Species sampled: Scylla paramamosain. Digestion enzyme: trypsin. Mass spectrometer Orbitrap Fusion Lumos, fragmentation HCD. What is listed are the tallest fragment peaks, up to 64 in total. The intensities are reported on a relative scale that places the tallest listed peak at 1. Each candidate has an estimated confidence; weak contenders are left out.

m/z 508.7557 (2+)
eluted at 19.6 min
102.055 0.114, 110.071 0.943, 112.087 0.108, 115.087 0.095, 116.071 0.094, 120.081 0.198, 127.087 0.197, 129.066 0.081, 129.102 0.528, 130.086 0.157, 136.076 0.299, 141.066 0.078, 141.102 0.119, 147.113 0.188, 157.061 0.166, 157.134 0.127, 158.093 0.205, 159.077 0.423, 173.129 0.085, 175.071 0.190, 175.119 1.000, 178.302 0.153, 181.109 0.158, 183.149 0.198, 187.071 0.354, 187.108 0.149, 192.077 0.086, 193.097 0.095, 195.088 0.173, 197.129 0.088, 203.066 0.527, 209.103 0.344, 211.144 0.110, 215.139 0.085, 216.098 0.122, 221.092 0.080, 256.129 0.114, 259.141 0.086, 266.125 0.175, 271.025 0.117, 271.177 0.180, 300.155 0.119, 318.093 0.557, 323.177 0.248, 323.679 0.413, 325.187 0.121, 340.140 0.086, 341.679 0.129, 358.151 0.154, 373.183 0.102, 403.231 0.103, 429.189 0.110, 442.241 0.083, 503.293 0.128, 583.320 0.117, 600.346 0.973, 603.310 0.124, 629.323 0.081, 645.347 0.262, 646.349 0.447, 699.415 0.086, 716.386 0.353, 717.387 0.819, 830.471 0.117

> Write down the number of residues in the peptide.
9 residues in total.

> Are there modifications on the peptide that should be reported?
No reportable modification.

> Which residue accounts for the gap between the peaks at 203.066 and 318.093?
Measured gap 115.027 versus residue mass 115.027: a match to aspartate (D).

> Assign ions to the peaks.
175.119 [y1 +R] | 503.293 [y4 +LNT] | 600.346 [y5 +P] | 699.415 [y6 +V] | 203.066 [b2 +SD] | 318.093 [b3 +D] | 158.093 [y1-17] | 259.141 [y2-17] | 373.183 [y3-17] | 583.320 [y5-17] | 175.071 [a2] | 325.187 [PLN internal] | 112.087 [imm(R-17)]

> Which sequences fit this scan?
SDDVPLNTR
Match probability: 99%

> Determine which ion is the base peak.
The peak at m/z 175.119 belongs to y1, i.e. the last residue (R), charge 1+.